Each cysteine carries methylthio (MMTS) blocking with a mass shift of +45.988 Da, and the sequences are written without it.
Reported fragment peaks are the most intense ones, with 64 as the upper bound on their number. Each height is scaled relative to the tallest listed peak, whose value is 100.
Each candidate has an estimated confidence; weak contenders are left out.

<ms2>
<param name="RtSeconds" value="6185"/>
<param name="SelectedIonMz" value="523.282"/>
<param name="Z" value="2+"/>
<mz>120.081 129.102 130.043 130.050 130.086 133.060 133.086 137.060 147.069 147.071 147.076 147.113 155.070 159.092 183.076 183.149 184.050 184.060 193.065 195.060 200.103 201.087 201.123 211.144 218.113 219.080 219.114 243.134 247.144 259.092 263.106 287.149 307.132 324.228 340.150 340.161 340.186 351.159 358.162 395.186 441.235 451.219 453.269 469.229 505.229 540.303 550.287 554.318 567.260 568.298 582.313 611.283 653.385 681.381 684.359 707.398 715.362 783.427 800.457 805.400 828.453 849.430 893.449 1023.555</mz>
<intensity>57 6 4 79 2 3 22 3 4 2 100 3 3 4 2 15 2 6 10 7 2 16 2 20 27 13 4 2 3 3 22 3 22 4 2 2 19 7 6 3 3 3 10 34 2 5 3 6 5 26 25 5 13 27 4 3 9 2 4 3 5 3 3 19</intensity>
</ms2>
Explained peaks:
147.08 y1 +Q
218.11 y2 +A
211.14 b2 +IP
324.23 b3 +I
453.27 b4 +E
582.31 b5 +E
681.38 b6 +V
828.45 b7 +F
130.05 y1-NH3
200.10 y2-H2O
201.09 y2-NH3
183.15 a2
554.32 a5
653.39 a6
800.46 a7
219.11 int(FA)
243.13 int(IE)
247.14 int(VF)
259.09 int(EE)
340.15 int(EEV-H2O)
340.19 int(PIE)
358.16 int(EEV)
469.23 int(PIEE)
505.23 int(EEVF)
568.30 int(PIEEV)
715.36 int(PIEEVF)
120.08 imm(F)
Call: IPIEEVFAQ [0.99]
Mods: none | Theoretical neutral mass: 1044.5492 Da | Explained intensity: 70% | Bonds covered: 7 of 8 | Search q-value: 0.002 | From protein: Plasma membrane ATPase (AXG93_3856s1110, A0A176VXJ0) | Location: 24-32 | Termini: one end was not made by the enzyme | Order taken from the database: I1-P2

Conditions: The sample was sourced from Marchantia polymorpha. Digestion protease: trypsin. Recorded with HCD fragmentation (instrument: Orbitrap Exploris 480).